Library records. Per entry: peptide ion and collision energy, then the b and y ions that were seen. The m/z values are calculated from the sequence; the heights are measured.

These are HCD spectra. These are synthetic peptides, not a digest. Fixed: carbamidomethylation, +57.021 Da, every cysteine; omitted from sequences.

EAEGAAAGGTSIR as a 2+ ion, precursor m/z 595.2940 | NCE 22
175.119	10	y1
201.087	17	b2
330.130	20	b3
375.235	9	y3
387.151	6	b4
458.188	25	b5
495.254	27	y11²⁺
529.225	27	b6
530.773	8	y12²⁺
533.304	26	y5
600.262	27	b7
661.363	95	y7
732.400	100	y8
860.458	39	y10
989.501	12	y11

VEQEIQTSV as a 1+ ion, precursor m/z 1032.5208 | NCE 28
118.086	1	y1
205.118	4	y2
229.118	9	b2
306.166	5	y3
357.177	30	b3
434.225	21	y4
486.219	100	b4
547.309	7	y5
599.304	56	b5
676.351	1	y6
727.362	24	b6
804.410	5	y7
828.410	20	b7
915.442	6	b8

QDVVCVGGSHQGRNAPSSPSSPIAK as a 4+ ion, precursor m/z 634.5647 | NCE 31
147.113	12	y1
218.150	17	y2
244.093	19	b2
331.234	1	y3
343.161	14	b3
350.205	16	y7²⁺
393.721	3	y8²⁺
428.287	7	y4
442.230	5	b4
485.764	6	y10²⁺
515.319	2	y5
545.285	6	y16³⁺
574.296	2	y17³⁺
593.303	6	y18³⁺
612.310	48	y19³⁺
612.775	2	b12²⁺
645.333	38	y20³⁺
684.865	12	y14²⁺
698.676	100	y21³⁺
731.699	43	y22³⁺
747.847	1	b14²⁺
748.894	12	y15²⁺
758.350	1	b7
764.722	13	y23³⁺
783.366	1	b15²⁺
786.436	3	y8
803.064	7	y24³⁺
817.424	7	y16²⁺
860.940	2	y17²⁺
873.468	3	y9
889.451	6	y18²⁺
902.404	1	b9
917.961	26	y19²⁺
967.496	9	y20²⁺
970.520	8	y10
1047.511	4	y21²⁺
1054.482	1	b21²⁺

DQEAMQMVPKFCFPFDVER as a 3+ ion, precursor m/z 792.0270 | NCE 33
175.119	29	y1
244.093	71	b2
304.162	3	y2
373.135	35	b3
381.693	9	y6²⁺
403.230	28	y3
444.173	29	b4
518.257	13	y4
575.213	3	b5
665.325	10	y5
672.824	15	y10²⁺
721.350	100	y11²⁺
762.378	74	y6
770.884	20	y12²⁺
900.434	4	y14²⁺
909.446	20	y7
965.954	5	y15²⁺
1001.473	12	y16²⁺
1065.994	12	y17²⁺
1069.477	25	y8
1216.546	31	y9
1441.693	58	y11

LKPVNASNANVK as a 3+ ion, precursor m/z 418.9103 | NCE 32
147.113	41	y1
216.134	4	y4²⁺
242.186	22	b2
246.181	37	y2
276.679	10	b5²⁺
316.672	2	y6²⁺
339.239	2	b3
360.224	44	y3
431.261	71	y4
438.307	4	b4
448.253	3	b9²⁺
507.272	4	y10²⁺
545.304	100	y5
552.350	15	b5
571.320	13	y11²⁺
623.388	8	b6
632.336	87	y6
703.373	31	y7
710.420	2	b7
817.416	30	y8
916.485	9	y9
1013.537	4	y10

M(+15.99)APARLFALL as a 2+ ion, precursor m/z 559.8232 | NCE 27
132.102	18	y1
219.080	37	b2
245.186	27	y2
272.139	1	b5²⁺
316.133	1	b3
316.223	3	y3
387.170	1	b4
402.215	11	b7²⁺
437.734	66	b8²⁺
450.787	20	y8²⁺
463.292	1	y4
486.305	1	y9²⁺
494.276	21	b9²⁺
543.271	2	b5
732.477	1	y6
803.423	17	b7
874.460	100	b8
900.567	100	y8
971.604	4	y9
987.544	33	b9

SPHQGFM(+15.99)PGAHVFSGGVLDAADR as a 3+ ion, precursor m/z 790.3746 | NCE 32
175.119	29	y1
185.092	7	b2
274.127	6	y5²⁺
322.151	17	b3
432.220	38	y4
450.210	9	b4
478.208	4	b9²⁺
547.247	8	y5
582.256	20	b11²⁺
631.790	9	b12²⁺
660.331	13	y6
672.339	13	y13²⁺
705.325	4	b13²⁺
759.400	4	y7
784.894	20	y16²⁺
801.335	4	b7
816.421	11	y8
858.412	3	y17²⁺
873.442	29	y9
960.457	71	y19²⁺
960.474	71	y10
1024.486	4	y20²⁺
1026.446	6	b10
1093.016	6	y21²⁺
1107.543	100	y11
1206.611	32	y12
1343.670	8	y13
1568.782	3	y16

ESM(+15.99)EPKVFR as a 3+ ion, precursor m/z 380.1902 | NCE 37
175.119	100	y1
275.179	2	y4²⁺
322.187	75	y2
323.705	10	y5²⁺
421.256	61	y3
549.351	28	y4
646.404	26	y5
775.446	3	y6

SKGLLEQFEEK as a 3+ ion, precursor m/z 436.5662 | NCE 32
147.113	75	y1
216.134	25	b2
273.156	8	b3
276.155	65	y2
276.637	9	y4²⁺
314.687	4	b6²⁺
386.240	67	b4
405.198	30	y3
452.250	4	b8²⁺
499.324	48	b5
552.266	100	y4
628.366	17	b6
680.325	27	y5
756.425	7	b7
809.368	14	y6